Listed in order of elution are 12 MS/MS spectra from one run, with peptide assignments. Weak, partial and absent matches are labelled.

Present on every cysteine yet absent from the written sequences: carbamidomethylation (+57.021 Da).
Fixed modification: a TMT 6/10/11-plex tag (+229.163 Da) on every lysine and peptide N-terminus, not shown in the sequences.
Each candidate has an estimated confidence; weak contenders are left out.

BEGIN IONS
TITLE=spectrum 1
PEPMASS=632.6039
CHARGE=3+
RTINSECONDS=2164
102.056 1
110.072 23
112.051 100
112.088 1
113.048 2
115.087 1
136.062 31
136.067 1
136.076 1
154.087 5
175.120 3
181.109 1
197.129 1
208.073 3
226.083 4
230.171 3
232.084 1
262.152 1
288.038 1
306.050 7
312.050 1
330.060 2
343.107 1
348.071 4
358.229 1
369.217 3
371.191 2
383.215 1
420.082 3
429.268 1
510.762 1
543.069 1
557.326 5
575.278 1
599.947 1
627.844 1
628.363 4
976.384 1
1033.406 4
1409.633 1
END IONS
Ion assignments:
110.072 imm H
557.326 b3
1033.406 y9-H3PO4
628.363 b4
230.171 intact tag
175.120 y1
262.152 y2
358.229 b1
102.056 imm E
599.947 precursor-H3PO4³⁺
112.088 imm R-NH3
429.268 b2
383.215 b5²⁺
976.384 y8-H3PO4
575.278 b9-H3PO4²⁺
510.762 b8-H3PO4²⁺
First choice: QAQAHGS[Phospho]EEEEESR (prob. 99%)
Protein: DnaJ homolog subfamily C member 17 (Dnajc17, Q91WT4); Location: 106-119

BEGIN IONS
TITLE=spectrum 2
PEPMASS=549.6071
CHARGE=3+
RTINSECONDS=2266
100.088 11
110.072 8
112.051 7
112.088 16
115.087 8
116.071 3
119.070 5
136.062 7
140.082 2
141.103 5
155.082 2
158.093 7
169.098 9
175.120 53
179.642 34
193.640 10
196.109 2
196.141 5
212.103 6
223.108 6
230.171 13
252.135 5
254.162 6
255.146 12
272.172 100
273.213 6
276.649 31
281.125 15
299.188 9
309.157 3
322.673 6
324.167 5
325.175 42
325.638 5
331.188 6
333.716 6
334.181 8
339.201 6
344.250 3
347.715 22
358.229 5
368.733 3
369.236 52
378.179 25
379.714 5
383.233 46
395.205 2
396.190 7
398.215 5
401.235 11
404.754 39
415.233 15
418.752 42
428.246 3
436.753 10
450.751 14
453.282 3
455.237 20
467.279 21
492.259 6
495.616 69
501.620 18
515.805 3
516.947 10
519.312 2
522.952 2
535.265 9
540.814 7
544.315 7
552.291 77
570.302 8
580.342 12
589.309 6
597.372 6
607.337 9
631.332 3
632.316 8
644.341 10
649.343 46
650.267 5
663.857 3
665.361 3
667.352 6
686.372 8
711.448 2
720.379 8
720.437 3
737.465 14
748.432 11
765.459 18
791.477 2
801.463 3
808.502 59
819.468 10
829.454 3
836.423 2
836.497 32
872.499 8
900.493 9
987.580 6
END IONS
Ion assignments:
272.172 y2
552.291 y6-H3PO4
175.120 y1
649.343 y7-H3PO4
325.175 y7-H3PO4²⁺
836.497 b7-CH4SO
276.649 y6-H3PO4²⁺
455.237 y5-H3PO4
765.459 b6-CH4SO
112.088 imm R-NH3
415.233 b6²⁺
450.751 b7²⁺
230.171 intact tag
255.146 y2-NH3
516.947 precursor-H3PO4³⁺
644.341 b4-NH3
193.640 b1²⁺
900.493 b7
720.379 y8-H3PO4
872.499 a7
158.093 y1-NH3
322.673 b4-NH3²⁺
597.372 b4-CH4SO
212.103 int. PGG
331.188 b4²⁺
254.162 y2-H2O
379.714 b5²⁺
398.215 y4-H3PO4
325.638 y6²⁺
650.267 y6
252.135 int. PPG
829.454 b6
309.157 int. PPGG
801.463 a6
First choice: RM[Oxidation]AGPAAPPGGS[Phospho]PR (prob. 99%)
Protein: Voltage-dependent P/Q-type calcium channel subunit alpha-1A (Cacna1a, P97445); Location: 2262-2275

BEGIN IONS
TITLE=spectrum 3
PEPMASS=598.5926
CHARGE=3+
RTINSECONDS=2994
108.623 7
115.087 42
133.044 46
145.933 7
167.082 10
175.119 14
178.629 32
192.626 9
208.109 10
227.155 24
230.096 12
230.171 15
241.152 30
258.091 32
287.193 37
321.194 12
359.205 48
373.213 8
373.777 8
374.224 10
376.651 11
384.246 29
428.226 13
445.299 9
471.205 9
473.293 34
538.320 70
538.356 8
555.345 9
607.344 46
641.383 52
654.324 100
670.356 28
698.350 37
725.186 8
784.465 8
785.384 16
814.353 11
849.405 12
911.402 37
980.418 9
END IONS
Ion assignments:
654.324 y6-H3PO4
538.320 b4
359.205 y3
133.044 imm C(cam)
698.350 b5
287.193 b1
911.402 y8-H3PO4
258.091 int. PC
384.246 b2
670.356 a5
785.384 b6
230.171 intact tag
175.119 y1
428.226 y4-H3PO4
230.096 int. PC-CO
376.651 y6²⁺
814.353 y7-H3PO4
First choice: GPPGCSPCPES[Phospho]PSR (prob. 98%)
Protein: Protein LRATD1 (Lratd1, Q9D650); Location: 57-70

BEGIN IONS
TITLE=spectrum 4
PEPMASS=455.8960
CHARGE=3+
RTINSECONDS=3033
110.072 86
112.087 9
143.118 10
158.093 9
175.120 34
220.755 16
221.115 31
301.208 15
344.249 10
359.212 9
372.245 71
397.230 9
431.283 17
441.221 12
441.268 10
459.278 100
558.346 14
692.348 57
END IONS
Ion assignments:
459.278 b3
110.072 imm H
372.245 b2
175.120 y1
221.115 y3²⁺
431.283 a3
301.208 b1
558.346 b4
441.221 y3
441.268 b3-H2O
344.249 a2
158.093 y1-NH3
112.087 imm R-NH3
First choice: AASVSS[Phospho]LHER (prob. 60%); else AASVS[Phospho]SLHER (prob. 40%)
The fragments leave the site open.
Protein: Kinesin-like protein KIF1A (Kif1a, P33173); Location: 414-423

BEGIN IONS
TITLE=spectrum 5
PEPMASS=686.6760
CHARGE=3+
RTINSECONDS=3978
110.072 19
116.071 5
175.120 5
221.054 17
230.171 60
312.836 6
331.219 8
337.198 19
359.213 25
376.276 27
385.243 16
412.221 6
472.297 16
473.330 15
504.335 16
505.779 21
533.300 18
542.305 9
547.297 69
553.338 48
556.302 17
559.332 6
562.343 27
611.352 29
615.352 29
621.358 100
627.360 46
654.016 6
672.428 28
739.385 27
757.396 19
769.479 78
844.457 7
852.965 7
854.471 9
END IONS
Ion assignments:
769.479 y5
230.171 intact tag
553.338 y8-H3PO4²⁺
672.428 y4
376.276 y1
359.213 b1
505.779 b7-H3PO4²⁺
757.396 b5-H3PO4
472.297 b2
385.243 y5²⁺
504.335 y2
331.219 a1
559.332 b3
654.016 precursor-H3PO4³⁺
First choice: ELSS[Phospho]EPRT[Phospho]PPAQK (prob. 95%)
Protein: Microtubule-associated protein 1A (Map1a, Q9QYR6); Location: 497-509

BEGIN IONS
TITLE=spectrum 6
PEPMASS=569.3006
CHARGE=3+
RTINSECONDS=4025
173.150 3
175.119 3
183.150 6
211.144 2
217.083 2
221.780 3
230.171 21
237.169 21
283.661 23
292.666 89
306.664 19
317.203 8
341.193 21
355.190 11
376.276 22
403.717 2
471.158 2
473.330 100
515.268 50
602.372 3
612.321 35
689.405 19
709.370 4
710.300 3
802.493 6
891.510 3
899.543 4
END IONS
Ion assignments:
473.330 y2
515.268 b3-H3PO4
612.321 b4-H3PO4
376.276 y1
230.171 intact tag
237.169 y2²⁺
689.405 y4
317.203 b1
183.150 int. PL-CO
802.493 y5
709.370 b5-H3PO4
899.543 y6
602.372 y3
710.300 b4
217.083 int. SE
211.144 int. PL
First choice: SES[Phospho]PPPLSEPK (prob. 99%)
Protein: Bromodomain-containing protein 3 (Brd3, Q8K2F0); Location: 260-270

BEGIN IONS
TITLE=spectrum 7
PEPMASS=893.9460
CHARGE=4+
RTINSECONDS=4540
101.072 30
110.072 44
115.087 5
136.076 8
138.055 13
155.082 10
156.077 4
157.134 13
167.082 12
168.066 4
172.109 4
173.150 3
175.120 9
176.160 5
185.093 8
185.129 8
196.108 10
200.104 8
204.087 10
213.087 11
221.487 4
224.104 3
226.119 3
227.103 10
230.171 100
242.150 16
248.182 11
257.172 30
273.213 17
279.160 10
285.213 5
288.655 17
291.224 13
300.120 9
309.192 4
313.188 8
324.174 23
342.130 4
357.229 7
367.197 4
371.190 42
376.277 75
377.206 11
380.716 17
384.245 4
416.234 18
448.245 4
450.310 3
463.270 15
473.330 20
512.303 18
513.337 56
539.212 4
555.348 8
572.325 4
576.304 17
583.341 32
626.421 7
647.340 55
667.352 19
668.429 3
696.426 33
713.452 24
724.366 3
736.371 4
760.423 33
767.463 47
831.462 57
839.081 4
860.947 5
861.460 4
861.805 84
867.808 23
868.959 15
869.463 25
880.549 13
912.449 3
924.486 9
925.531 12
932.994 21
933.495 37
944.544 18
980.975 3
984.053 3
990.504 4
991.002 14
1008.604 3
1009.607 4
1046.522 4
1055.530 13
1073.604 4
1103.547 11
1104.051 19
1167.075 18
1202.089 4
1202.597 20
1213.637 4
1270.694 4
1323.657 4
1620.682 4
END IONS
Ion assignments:
230.171 intact tag
376.277 y1
831.462 b6
513.337 y2
647.340 b4
767.463 b6-CH4SO
110.072 imm H
933.495 y16²⁺ iso1
696.426 y4-NH3
760.423 b5
583.341 b4-CH4SO
101.072 imm Q
257.172 y2²⁺
869.463 y14²⁺ iso1
713.452 y4
932.994 y16²⁺
1104.051 y19²⁺ iso1
944.544 b7
512.303 b3-CH4SO
576.304 b3
463.270 y6²⁺
868.959 y14²⁺
880.549 b7-CH4SO
925.531 y6
377.206 b1
1103.547 y19²⁺
924.486 y16-NH3²⁺
300.120 int. PDS
313.188 int. QAL
357.229 y4²⁺
626.421 y3
342.130 int. PED
384.245 b2-CH4SO
1046.522 y18-NH3²⁺
448.245 b2
990.504 y17²⁺
1202.089 y22-H3PO4²⁺
226.119 int. GAP
1008.604 b8-CH4SO
First choice: M[Oxidation]AQALALQAGS[Phospho]PEDGAPPRGSESTPDSLHK (prob. 99%)
Protein: Liprin-alpha-3 (Ppfia3, P60469); Location: 727-756

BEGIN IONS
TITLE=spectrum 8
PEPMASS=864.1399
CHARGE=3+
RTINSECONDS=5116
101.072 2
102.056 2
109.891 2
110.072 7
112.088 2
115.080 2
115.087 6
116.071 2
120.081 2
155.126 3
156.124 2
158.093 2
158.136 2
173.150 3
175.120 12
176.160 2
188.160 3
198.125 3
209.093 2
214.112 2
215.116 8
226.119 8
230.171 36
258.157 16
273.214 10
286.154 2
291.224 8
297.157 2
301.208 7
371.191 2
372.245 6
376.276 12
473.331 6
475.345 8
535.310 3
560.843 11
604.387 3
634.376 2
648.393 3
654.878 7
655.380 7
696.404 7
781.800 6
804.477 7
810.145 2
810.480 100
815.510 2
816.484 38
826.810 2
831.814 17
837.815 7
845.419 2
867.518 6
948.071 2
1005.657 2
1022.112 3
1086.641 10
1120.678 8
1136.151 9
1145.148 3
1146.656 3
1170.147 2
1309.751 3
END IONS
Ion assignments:
230.171 intact tag
258.157 y2-CH4SO
175.120 y1
560.843 b6²⁺
273.214 a1
1120.678 b6
301.208 b1
696.404 y6-CH4SO
372.245 b2
535.310 b3
648.393 b4
112.088 imm R-NH3
102.056 imm E
1005.657 b5
158.093 y1-NH3
First choice: AAYLKDGS[Phospho]KEPIVEM[Oxidation]R (prob. 90%)
Protein: Neural cell adhesion molecule 2 (Ncam2, O35136); Location: 758-773

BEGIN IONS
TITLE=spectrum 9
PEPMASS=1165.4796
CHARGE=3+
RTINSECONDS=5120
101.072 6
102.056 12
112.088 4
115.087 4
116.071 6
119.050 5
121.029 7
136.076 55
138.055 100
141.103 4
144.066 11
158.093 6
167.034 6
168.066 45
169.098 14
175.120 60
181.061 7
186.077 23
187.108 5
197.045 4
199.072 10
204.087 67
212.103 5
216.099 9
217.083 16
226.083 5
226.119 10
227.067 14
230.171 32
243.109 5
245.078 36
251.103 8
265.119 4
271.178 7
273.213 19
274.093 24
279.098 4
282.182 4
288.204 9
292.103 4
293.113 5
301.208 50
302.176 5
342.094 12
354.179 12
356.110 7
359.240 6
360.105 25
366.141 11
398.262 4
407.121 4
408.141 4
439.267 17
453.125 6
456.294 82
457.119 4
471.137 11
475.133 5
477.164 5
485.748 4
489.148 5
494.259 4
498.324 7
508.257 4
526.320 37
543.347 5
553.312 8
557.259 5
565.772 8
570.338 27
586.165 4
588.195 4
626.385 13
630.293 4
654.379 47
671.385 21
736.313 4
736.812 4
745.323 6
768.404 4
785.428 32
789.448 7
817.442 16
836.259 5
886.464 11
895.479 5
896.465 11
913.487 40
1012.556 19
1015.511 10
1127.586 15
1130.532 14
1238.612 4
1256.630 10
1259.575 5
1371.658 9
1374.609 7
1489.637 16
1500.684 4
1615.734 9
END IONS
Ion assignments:
456.294 y4
175.120 y1
136.076 imm Y
301.208 b1
654.379 b4
913.487 y8
526.320 b3
245.078 int. ED
230.171 intact tag
785.428 y7
570.338 y5
360.105 int. DED
671.385 y6
1012.556 y9
273.213 a1
439.267 y4-NH3
1489.637 b11-H3PO4
217.083 int. ED-CO
817.442 b5
1127.586 y10
227.067 int. ED-H2O
169.098 int. PA
1130.532 b8-H3PO4
626.385 a4
354.179 int. PQQ
102.056 imm E
342.094 int. DED-H2O
886.464 b6-H3PO4
896.465 y8-NH3
1256.630 y11
226.119 int. PQ
1015.511 b7-H3PO4
288.204 y2
1371.658 y12
1615.734 y14
216.099 int. NT
251.103 int. DY-CO
553.312 y5-NH3
498.324 a3
789.448 a5
1374.609 b10-H3PO4
271.178 y2-NH3
101.072 imm Q
359.240 y3
158.093 y1-NH3
895.479 y8-H2O
212.103 int. NP
1259.575 b9-H3PO4
293.113 int. YE
243.109 int. QN
475.133 int. DEDD
489.148 int. EDED
265.119 int. YE-CO
768.404 y7-NH3
408.141 int. DYE
282.182 int. PAI
1500.684 y13
141.103 int. PA-CO
1238.612 y11-H2O
279.098 int. DY
112.088 imm R-NH3
398.262 b2
First choice: APQQYS[Phospho]EDEDDYEDEDEDVQNTNPAIR (prob. 99%)
Protein: Ubiquitin carboxyl-terminal hydrolase BAP1 (Bap1, Q99PU7); Location: 390-416

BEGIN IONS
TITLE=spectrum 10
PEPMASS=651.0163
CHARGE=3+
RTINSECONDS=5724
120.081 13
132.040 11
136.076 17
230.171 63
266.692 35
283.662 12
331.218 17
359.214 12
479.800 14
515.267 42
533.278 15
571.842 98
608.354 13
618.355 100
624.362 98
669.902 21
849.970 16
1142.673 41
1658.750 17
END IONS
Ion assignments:
618.355 precursor-H3PO4³⁺
571.842 y8²⁺
230.171 intact tag
515.267 b3-H3PO4
1142.673 y8
266.692 y2²⁺
669.902 y10²⁺
331.218 a1
479.800 y6²⁺
359.214 b1
First choice: ESS[Phospho]PVPSPTLDRK (prob. 80%); else ES[Phospho]SPVPSPTLDRK (prob. 10%)
The fragments leave the site open.
Protein: Spectrin beta chain, non-erythrocytic 1 (Sptbn1, Q62261); Location: 2162-2174

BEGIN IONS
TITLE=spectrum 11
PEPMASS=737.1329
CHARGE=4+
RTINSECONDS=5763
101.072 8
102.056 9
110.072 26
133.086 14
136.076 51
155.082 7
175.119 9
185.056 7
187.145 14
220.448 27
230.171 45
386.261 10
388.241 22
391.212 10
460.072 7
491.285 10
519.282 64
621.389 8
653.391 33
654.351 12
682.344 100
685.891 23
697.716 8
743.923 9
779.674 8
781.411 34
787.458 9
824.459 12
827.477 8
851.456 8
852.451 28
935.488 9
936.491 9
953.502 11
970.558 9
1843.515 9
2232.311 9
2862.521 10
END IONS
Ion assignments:
682.344 b4
519.282 b3
136.076 imm Y
230.171 intact tag
781.411 b5
852.451 b6
110.072 imm H
388.241 b2
654.351 a4
824.459 a6
953.502 b7
491.285 a3
175.119 y1
936.491 b7-H2O iso1
935.488 b7-H2O
101.072 imm Q
851.456 y7-CH4SO
First choice: TGMYVATLAGSQS[Phospho]PKPLM[Oxidation]VHM[Oxidation]R (prob. 70%); else TGMYVATLAGS[Phospho]QSPKPLM[Oxidation]VHM[Oxidation]R (prob. 20%)
The fragments leave the site open.
Protein: Sodium-dependent proline transporter (Slc6a7, Q6PGE7); Location: 588-609

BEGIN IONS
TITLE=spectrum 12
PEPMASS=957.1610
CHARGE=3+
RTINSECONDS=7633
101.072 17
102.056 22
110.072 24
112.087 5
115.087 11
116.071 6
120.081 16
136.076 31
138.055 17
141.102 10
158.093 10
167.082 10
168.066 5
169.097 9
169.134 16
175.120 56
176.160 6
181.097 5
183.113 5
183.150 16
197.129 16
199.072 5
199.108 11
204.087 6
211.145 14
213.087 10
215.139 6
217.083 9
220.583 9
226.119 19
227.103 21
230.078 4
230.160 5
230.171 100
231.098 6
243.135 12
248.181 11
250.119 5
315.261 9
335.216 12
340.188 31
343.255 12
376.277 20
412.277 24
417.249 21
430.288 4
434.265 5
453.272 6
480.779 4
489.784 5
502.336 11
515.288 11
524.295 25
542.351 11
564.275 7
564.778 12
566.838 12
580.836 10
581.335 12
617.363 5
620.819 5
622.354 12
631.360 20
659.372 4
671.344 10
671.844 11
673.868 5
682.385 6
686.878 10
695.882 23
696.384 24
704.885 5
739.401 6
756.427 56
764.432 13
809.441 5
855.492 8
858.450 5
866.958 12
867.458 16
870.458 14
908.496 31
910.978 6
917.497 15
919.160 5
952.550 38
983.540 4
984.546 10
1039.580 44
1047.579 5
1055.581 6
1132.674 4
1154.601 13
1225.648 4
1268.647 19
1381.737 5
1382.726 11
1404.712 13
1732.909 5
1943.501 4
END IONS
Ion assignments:
230.171 intact tag
175.120 y1
756.427 y6
1039.580 y9
952.550 y8
136.076 imm Y
340.188 int. PLE
524.295 b7-H3PO4²⁺
696.384 b10-H3PO4²⁺ iso1
695.882 b10-H3PO4²⁺
102.056 imm E
417.249 y3
631.360 b9-H3PO4²⁺
1268.647 y11
101.072 imm Q
867.458 b13-H3PO4²⁺ iso1
1154.601 y10
581.335 b8-H3PO4²⁺ iso1
335.216 b4-H3PO4²⁺
866.958 b13-H3PO4²⁺
343.255 b1
671.844 b9-NH3²⁺
158.093 y1-NH3
580.836 b8-H3PO4²⁺
671.344 b9-H2O²⁺
315.261 a1
855.492 y7
564.275 b7-H2O²⁺
739.401 y6-NH3
453.272 int. PLEL
112.087 imm R-NH3
809.441 b12-H3PO4²⁺
1047.579 b7-H3PO4
1381.737 y12
1732.909 b13-H3PO4
620.819 b8-H2O²⁺
480.779 b6-H3PO4²⁺
659.372 y5
First choice: IRTS[Phospho]YQSLTELNDSPVPLELER (prob. 65%); else IRT[Phospho]SYQSLTELNDSPVPLELER (prob. 25%); else IRTSYQS[Phospho]LTELNDSPVPLELER (prob. 5%)
The fragments leave the site open.
Protein: Syntaxin-binding protein 5-like (Stxbp5l, Q5DQR4); Location: 721-742

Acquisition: In terms of species, the sample is from Mus musculus. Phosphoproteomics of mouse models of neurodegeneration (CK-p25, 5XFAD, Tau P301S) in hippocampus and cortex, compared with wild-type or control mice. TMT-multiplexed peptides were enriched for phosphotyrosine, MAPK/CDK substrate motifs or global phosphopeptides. The proteins had been digested by trypsin. The peptide ions were fragmented by HCD.